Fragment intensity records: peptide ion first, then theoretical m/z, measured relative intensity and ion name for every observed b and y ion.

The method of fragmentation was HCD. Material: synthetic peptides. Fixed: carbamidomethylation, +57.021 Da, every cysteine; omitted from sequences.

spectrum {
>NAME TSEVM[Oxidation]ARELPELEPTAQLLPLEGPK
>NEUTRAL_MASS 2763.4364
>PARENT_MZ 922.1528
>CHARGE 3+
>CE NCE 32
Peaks
147.113 = 6 y1 | 189.087 = 5 b2 | 244.166 = 6 y2 | 301.187 = 20 y3 | 318.130 = 4 b3 | 430.230 = 10 y4 |
460.711 = 4 b8++ | 517.253 = 5 b9++ | 565.779 = 5 b10++ | 630.300 = 15 b11++ | 632.369 = 39 y12++ | 640.366 = 100 y6 |
753.451 = 45 y7 | 866.535 = 37 y8 | 920.414 = 7 b8 | 994.593 = 19 y9 | 1033.498 = 42 b9 | 1065.630 = 20 y10 |
1166.678 = 11 y11 | 1174.630 = 4 y21++ | 1259.594 = 19 b11 | 1263.731 = 48 y12 | 1372.678 = 10 b12 | 1392.773 = 4 y13 |
1501.720 = 42 b13
}

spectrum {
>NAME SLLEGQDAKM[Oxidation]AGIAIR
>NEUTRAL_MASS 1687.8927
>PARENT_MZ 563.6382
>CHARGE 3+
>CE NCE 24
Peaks
175.119 = 1 y1 | 201.123 = 25 b2 | 288.203 = 1 y2 | 314.207 = 7 b3 | 359.240 = 3 y3 | 374.213 = 1 y7++ |
438.260 = 1 y8++ | 443.250 = 3 b4 | 472.324 = 2 y4 | 473.779 = 4 y9++ | 500.271 = 1 b5 | 529.346 = 5 y5 |
531.292 = 3 y10++ | 545.266 = 1 b10++ | 580.784 = 1 b11++ | 595.322 = 2 y11++ | 600.383 = 3 y6 | 609.295 = 1 b12++ |
623.832 = 37 y12++ | 688.354 = 50 y13++ | 743.357 = 1 b7 | 744.896 = 100 y14++ | 747.418 = 2 y7 | 801.438 = 1 y15++ |
814.394 = 1 b8 | 875.513 = 1 y8 | 942.489 = 1 b9 | 946.550 = 1 y9
}

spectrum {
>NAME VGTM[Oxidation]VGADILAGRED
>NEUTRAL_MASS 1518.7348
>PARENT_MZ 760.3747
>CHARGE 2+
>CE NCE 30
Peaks
134.045 = 1 y1 | 157.097 = 4 b2 | 258.145 = 8 b3 | 263.087 = 1 y2 | 405.180 = 30 b4 | 419.188 = 3 y3 |
476.210 = 23 y4 | 504.249 = 12 b5 | 547.247 = 34 y5 | 558.288 = 1 y11++ | 561.270 = 2 b6 | 629.335 = 2 b13++ |
631.806 = 5 y12++ | 632.307 = 4 b7 | 660.331 = 31 y6 | 682.330 = 4 y13++ | 693.856 = 2 b14++ | 747.334 = 4 b8 |
773.415 = 23 y7 | 860.418 = 3 b9 | 888.442 = 26 y8 | 959.479 = 16 y9 | 973.502 = 1 b10 | 1016.501 = 100 y10 |
1044.539 = 1 b11 | 1115.569 = 37 y11 | 1262.604 = 4 y12 | 1363.652 = 1 y13 | 1420.674 = 2 y14
}

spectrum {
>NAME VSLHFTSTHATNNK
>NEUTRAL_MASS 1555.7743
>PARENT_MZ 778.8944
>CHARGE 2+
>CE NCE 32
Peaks
147.113 = 15 y1 | 187.108 = 12 b2 | 261.156 = 15 y2 | 375.199 = 17 y3 | 437.251 = 50 b4 | 476.246 = 28 y4 |
505.756 = 11 b9++ | 541.275 = 9 b10++ | 547.283 = 28 y5 | 560.773 = 6 y10++ | 584.319 = 28 b5 | 629.302 = 91 y11++ |
684.342 = 24 y6 | 685.367 = 15 b6 | 685.844 = 23 y12++ | 705.842 = 13 b13++ | 729.360 = 31 y13++ | 772.399 = 7 b7 |
785.390 = 14 y7 | 872.422 = 30 y8 | 873.446 = 12 b8 | 973.470 = 79 y9 | 1010.505 = 9 b9 | 1081.542 = 12 b10 |
1120.538 = 100 y10 | 1182.590 = 7 b11 | 1257.597 = 25 y11 | 1296.633 = 9 b12
}

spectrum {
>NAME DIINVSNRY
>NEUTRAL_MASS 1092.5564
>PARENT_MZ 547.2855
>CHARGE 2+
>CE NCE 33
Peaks
182.081 = 2 y1 | 229.118 = 44 b2 | 319.666 = 1 y5++ | 338.182 = 2 y2 | 342.202 = 8 b3 | 376.688 = 1 y6++ |
433.230 = 1 y7++ | 452.225 = 8 y3 | 456.245 = 5 b4 | 539.257 = 58 y4 | 555.314 = 2 b5 | 638.326 = 37 y5 |
752.369 = 100 y6 | 865.453 = 48 y7 | 912.490 = 1 b8
}

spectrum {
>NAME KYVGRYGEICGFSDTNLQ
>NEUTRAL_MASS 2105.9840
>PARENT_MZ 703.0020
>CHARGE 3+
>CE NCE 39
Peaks
147.076 = 100 y1 | 260.160 = 20 y2 | 292.166 = 4 b2 | 391.234 = 4 b3 | 477.246 = 5 b8++ | 533.788 = 5 b9++ |
604.357 = 3 b5 | 613.803 = 4 b10++ | 642.314 = 12 b11++ | 715.848 = 8 b12++ | 759.364 = 2 b13++ | 816.877 = 2 b14++ |
824.441 = 2 b7 | 953.484 = 20 b8 | 1066.568 = 8 b9 | 1283.620 = 4 b11 | 1430.688 = 2 b12
}

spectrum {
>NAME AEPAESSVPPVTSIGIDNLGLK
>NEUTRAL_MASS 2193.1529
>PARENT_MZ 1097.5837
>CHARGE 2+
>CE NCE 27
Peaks
147.113 = 1 y1 | 201.087 = 2 b2 | 298.140 = 16 b3 | 317.218 = 1 y3 | 369.177 = 3 b4 | 498.219 = 7 b5 |
585.251 = 5 b6 | 659.372 = 3 y6 | 672.284 = 5 b7 | 712.411 = 25 y14++ | 771.352 = 24 b8 | 829.478 = 4 y8 |
997.544 = 4 y20++ | 1029.594 = 3 y10 | 1130.642 = 4 y11 | 1326.763 = 4 y13 | 1423.816 = 100 y14 | 1522.884 = 3 y15 |
1609.916 = 2 y16 | 1696.948 = 2 y17
}

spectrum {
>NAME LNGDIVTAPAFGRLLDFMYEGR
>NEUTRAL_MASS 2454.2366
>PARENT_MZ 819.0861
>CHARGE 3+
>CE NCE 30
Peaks
175.119 = 5 y1 | 228.134 = 18 b2 | 232.140 = 7 y2 | 285.156 = 4 b3 | 361.183 = 1 y3 | 400.183 = 27 b4 |
513.267 = 5 b5 | 612.335 = 2 b6 | 650.329 = 1 y10++ | 678.840 = 2 y11++ | 752.374 = 2 y12++ | 784.420 = 1 b8 |
802.355 = 20 y6 | 836.419 = 45 y14++ | 871.938 = 29 y15++ | 922.462 = 100 y16++ | 971.996 = 91 y17++ | 1028.538 = 28 y18++ |
1086.051 = 8 y19++ | 1114.562 = 34 y20++ | 1143.550 = 2 y9 | 1171.583 = 7 y21++
}